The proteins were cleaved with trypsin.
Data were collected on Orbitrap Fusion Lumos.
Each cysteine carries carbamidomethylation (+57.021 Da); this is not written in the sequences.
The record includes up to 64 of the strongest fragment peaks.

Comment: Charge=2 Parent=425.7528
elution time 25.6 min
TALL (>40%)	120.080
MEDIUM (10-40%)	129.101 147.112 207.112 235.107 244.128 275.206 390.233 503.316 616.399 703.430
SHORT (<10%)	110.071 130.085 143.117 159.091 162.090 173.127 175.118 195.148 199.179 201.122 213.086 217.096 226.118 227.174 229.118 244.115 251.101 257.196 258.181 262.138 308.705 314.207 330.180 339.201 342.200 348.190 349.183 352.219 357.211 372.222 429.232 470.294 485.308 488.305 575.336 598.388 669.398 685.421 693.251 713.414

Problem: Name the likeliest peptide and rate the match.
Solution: FSLLDKK 99%

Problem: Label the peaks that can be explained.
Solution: imm(F) = 120.080, y_1-H2O = 129.101, y_1-NH3 = 130.085, y_1 = 147.112, int. SL-CO = 173.127, int. LL-CO = 199.179, int. SL = 201.122, a_2 = 207.112, b_2-H2O = 217.096, int. LL = 227.174, int. LD = 229.118, b_2 = 235.107, int. DK = 244.128, y_2-H2O = 257.196, y_2-NH3 = 258.181, y_2 = 275.206, y_5^2 = 308.705, int. SLL = 314.207, b_3-H2O = 330.180, int. LLD = 342.200, b_3 = 348.190, y_6^2 = 352.219, int. LDK = 357.211, y_3-H2O = 372.222, y_3 = 390.233, int. SLLD = 429.232, int. LLDK = 470.294, y_4-H2O = 485.308, y_4 = 503.316, y_5-H2O = 598.388, y_5 = 616.399, y_6-H2O = 685.421, y_6 = 703.430

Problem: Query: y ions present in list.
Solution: y1, y2, y3, y4, y5 and y6.

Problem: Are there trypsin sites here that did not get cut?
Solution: Missed after K6; count 1.